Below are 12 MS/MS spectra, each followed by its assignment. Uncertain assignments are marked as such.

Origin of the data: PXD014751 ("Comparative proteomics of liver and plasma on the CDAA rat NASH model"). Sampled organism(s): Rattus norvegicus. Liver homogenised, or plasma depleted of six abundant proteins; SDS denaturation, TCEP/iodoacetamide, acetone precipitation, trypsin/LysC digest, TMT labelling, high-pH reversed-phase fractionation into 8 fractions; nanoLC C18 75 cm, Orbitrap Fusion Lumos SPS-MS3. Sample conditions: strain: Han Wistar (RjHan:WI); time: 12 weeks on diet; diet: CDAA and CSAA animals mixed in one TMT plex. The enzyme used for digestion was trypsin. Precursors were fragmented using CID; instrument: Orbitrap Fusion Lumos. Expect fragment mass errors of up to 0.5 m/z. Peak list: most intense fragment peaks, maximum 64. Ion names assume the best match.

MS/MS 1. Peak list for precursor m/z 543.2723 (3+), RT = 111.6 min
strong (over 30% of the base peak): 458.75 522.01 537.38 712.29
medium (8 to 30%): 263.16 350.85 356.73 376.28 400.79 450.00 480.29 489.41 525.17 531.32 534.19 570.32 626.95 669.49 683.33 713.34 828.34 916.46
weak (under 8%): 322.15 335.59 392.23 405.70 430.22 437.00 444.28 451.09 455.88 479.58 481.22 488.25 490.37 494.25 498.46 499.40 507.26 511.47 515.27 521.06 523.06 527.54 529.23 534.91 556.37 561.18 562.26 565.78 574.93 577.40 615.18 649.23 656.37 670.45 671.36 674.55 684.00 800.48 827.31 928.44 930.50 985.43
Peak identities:
263.16	y2
712.29	y7
356.73	y7^2
827.31	y8
928.44	y9
985.43	y10
574.93	y11^2
480.29	b2
350.85	b4^2
916.46	b6
458.75	b6^2
507.26	b7^2
683.33	b11^2
450.00	b6-H2O^2 or b11-H2O^3
537.38	precursor-H2O^3
481.22	b2 M+1
713.34	y7 M+1
Assignment: [TMT6plex]-LHYGTDPGTGHPF
Conf.: firm, 99%

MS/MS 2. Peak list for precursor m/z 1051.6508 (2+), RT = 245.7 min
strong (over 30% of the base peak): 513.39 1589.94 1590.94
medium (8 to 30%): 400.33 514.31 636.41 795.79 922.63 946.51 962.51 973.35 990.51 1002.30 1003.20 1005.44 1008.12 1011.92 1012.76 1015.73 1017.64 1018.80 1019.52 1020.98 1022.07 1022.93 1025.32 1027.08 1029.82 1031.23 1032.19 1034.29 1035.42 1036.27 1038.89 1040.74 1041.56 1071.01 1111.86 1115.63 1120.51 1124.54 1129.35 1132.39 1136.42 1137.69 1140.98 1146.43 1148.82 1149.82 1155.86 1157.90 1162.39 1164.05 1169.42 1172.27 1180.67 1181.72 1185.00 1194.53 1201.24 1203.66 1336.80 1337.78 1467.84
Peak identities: nothing assigned
Assignment: no confident match

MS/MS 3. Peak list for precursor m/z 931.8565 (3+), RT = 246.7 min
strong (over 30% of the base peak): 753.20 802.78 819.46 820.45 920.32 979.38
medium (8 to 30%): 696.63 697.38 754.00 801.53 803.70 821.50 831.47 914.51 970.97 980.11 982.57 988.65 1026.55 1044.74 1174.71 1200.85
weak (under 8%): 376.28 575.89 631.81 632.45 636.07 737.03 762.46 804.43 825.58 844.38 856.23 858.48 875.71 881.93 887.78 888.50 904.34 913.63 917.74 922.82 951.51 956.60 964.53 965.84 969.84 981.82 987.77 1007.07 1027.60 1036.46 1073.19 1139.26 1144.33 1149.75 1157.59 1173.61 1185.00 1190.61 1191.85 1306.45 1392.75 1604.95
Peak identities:
376.28	y1
819.46	y6
1190.61	y10
858.48	b6
1149.75	b8
696.63	b10^2
753.20	b11^2
802.78	b12^2
831.47	b13^2
801.53	y6-H2O
914.51	y7-H2O
1173.61	y10-NH3
979.38	b16-H2O^2
1200.85	b21-H2O^2
820.45	y6 M+1
Assignment: [TMT6plex]-VLTSLDQYLELVGNSLPGTTSK[TMT6plex]
Conf.: good, 90%

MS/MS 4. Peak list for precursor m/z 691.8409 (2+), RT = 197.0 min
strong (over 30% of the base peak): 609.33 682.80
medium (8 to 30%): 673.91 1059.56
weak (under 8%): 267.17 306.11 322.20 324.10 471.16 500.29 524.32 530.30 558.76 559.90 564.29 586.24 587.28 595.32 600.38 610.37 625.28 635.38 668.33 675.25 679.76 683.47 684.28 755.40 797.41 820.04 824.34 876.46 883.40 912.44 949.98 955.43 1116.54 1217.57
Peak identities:
267.17	y2
324.10	y3
471.16	y4
586.24	y5
883.40	y8
500.29	b3
797.41	b6
912.44	b7
1059.56	b8
1116.54	b9
1217.57	b10
682.80	precursor-H2O^2
587.28	y5 M+1
Assignment: [TMT6plex]-VGNPAEDFGTF
Conf.: firm, 99%

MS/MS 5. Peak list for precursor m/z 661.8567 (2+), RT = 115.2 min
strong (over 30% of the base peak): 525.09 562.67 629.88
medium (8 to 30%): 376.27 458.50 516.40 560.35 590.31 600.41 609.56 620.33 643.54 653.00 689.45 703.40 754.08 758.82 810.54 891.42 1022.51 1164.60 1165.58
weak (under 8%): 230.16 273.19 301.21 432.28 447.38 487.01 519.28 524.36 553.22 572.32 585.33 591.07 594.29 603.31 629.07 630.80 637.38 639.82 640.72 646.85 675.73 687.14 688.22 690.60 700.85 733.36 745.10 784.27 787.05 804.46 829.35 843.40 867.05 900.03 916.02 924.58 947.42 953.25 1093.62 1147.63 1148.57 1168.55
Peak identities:
620.33	y6
733.36	y7
804.46	y8
891.42	y9
1022.51	y10
301.21	b1
432.28	b2
519.28	b3
590.31	b4
703.40	b5
1148.57	b10
603.31	y6-NH3
572.32	b4-H2O
273.19	a1
653.00	precursor-H2O^2
Assignment: [TMT6plex]-AMSAIPGAGYR
Conf.: firm, 99%

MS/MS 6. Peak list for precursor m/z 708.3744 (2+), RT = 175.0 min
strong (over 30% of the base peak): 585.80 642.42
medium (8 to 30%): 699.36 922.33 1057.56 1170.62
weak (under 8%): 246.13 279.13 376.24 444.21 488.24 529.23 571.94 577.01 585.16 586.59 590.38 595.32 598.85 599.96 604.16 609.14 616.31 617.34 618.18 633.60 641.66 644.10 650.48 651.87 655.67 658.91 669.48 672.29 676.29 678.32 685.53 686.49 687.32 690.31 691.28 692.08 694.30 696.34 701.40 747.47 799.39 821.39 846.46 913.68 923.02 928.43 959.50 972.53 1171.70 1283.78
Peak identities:
246.13	y2
444.21	b2
928.43	b6
1057.56	b7
1170.62	b8
642.42	a4
699.36	precursor-H2O^2
1171.70	b8 M+1
Assignment: [TMT6plex]-LTPEEEEILN
Conf.: firm, 99%

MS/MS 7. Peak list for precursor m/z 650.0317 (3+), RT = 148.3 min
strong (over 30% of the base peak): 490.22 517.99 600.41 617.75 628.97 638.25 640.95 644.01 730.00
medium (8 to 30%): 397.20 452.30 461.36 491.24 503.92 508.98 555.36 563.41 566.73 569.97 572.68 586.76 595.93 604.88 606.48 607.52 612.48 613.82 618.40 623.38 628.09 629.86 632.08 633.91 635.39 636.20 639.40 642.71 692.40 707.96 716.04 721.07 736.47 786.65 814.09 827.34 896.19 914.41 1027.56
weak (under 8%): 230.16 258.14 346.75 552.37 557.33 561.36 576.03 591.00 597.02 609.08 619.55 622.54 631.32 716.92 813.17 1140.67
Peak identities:
490.22	y4
827.34	y7
914.41	y8
1027.56	y9
628.97	y11^2
555.36	b3
692.40	b4
346.75	b4^2
397.20	b5^2
461.36	b6^2
517.99	b7^2
561.36	b8^2
604.88	b9^2
730.00	b11^2
606.48	b14^3
508.98	b7-H2O^2
552.37	b8-H2O^2
595.93	b9-H2O^2
721.07	b11-H2O^2
644.01	precursor-H2O^3
491.24	y4 M+1
Assignment: [TMT6plex]-IVLHTQISSLHPC[Carbamidomethyl]TL
Conf.: firm, 99%

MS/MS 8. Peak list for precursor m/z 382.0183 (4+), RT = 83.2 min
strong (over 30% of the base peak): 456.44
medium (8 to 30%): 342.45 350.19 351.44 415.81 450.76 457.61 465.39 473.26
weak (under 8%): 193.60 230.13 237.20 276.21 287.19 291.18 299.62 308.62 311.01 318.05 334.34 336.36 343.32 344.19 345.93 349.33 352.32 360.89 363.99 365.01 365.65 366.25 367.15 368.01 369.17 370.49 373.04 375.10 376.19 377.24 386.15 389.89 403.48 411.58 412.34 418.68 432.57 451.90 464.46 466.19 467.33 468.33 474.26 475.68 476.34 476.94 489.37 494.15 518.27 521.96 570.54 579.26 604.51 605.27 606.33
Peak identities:
376.19	y1
473.26	y2
415.81	y3^2
456.44	y2-NH3 or y4-H2O^2
465.39	y4^2 or b2-H2O
474.26	y2 M+1
Assignment: [TMT6plex]-RPLVK[TMT6plex]PK[TMT6plex]
Conf.: firm, 98%

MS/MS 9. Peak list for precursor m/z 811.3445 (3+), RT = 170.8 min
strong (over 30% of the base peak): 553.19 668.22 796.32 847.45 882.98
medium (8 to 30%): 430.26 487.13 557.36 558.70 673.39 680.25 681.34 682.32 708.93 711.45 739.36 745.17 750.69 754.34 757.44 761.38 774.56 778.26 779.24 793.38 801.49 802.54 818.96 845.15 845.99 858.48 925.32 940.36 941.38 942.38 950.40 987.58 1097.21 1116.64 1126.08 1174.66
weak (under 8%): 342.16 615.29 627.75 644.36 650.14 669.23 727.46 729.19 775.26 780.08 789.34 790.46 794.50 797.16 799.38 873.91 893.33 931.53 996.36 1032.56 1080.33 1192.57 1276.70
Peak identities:
342.16	y2
553.19	y4
668.22	y5
796.32	y7
925.32	y8
996.36	y9
557.36	b3
644.36	b4
757.44	b5
858.48	b6
987.58	b7
1116.64	b8
1276.70	b9
754.34	b11^2
818.96	b12^2
847.45	b13^2
882.98	b14^2
940.36	b15^2
1126.08	b18^2
778.26	y7-H2O
779.24	y7-NH3
873.91	b14-H2O^2
931.53	b15-H2O^2
430.26	a2
739.36	y6 or b5-H2O
669.23	y5 M+1
780.08	y7-NH3 M+1
797.16	y7 M+1
Assignment: [TMT6plex]-EVVSLTEEC[Carbamidomethyl]C[Carbamidomethyl]AEGADPNC[Carbamidomethyl]Y
Conf.: firm, 99%

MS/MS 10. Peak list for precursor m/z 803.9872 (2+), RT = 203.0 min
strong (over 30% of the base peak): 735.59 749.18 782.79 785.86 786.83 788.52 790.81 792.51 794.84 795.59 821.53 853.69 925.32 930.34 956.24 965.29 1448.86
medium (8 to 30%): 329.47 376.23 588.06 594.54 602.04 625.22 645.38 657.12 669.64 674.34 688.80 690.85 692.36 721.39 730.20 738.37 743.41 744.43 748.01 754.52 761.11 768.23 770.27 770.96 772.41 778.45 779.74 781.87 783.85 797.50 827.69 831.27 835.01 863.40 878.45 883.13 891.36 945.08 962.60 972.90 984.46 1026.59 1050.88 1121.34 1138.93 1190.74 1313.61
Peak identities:
376.23	y1
735.59	y4
863.40	y5
962.60	y6
645.38	b4
794.84	precursor-H2O^2
Assignment: [TMT6plex]-GPFNVQFLVK[TMT6plex]
Conf.: tentative, 50%
Next best: anything else, tentative, 50%

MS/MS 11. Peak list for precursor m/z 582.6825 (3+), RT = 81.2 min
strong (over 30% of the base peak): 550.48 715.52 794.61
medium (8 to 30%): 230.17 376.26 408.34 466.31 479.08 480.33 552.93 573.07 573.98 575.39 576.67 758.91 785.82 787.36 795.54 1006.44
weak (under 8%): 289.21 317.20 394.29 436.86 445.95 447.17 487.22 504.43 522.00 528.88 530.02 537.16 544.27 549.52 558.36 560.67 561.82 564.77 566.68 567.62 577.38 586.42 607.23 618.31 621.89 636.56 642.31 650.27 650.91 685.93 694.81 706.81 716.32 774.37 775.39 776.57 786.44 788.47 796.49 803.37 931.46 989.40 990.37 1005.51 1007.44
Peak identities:
376.26	y1
447.17	y2
575.39	y3
787.36	y5
394.29	y5^2
931.46	y7
466.31	y7^2
408.34	b3^2
480.33	b5^2
528.88	b6^2
586.42	b7^2
685.93	b9^2
558.36	y3-NH3
576.67	precursor-H2O^3
788.47	y5 M+1
Assignment: [TMT6plex]-K[TMT6plex]VEGSPN[Deamidated]QAK[TMT6plex]
Conf.: firm, 98%

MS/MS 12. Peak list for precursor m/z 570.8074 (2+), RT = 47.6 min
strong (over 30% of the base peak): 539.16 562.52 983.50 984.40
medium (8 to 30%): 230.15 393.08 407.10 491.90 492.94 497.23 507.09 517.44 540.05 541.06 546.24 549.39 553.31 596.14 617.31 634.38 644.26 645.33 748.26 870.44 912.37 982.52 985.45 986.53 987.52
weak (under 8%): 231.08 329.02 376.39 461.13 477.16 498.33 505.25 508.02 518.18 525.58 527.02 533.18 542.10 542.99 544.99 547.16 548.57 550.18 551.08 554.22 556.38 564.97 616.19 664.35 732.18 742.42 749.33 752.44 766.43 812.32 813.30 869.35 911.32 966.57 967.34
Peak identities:
329.02	y3
497.23	y5
634.38	y6
748.26	y7
393.08	b1
507.09	b2
644.26	b3
812.32	b5
869.35	b6
966.57	b7
617.31	y6-NH3
562.52	precursor-NH3^2
498.33	y5 M+1
749.33	y7 M+1
Assignment: [TMT6plex]-YNHPAGPR
Conf.: firm, 98%